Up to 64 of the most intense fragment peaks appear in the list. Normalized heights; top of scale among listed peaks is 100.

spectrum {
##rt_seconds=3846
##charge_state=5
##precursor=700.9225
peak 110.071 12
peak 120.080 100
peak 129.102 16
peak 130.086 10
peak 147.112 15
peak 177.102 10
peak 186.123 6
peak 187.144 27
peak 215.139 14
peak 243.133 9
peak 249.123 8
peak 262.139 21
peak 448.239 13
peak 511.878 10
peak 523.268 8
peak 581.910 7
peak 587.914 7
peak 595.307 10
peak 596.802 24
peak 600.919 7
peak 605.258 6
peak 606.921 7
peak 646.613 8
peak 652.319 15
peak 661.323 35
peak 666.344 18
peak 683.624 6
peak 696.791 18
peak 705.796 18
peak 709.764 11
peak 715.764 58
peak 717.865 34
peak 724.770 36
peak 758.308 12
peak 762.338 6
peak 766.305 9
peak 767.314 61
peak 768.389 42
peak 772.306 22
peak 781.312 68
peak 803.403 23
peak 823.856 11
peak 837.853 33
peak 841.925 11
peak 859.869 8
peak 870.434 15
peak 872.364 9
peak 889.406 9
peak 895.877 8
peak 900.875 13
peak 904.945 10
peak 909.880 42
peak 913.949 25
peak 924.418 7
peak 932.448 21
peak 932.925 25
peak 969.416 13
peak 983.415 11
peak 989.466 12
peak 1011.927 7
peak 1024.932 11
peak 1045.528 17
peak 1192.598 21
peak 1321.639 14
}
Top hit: unassigned

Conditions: Digested with trypsin. Instrument: Orbitrap Exploris 480, HCD.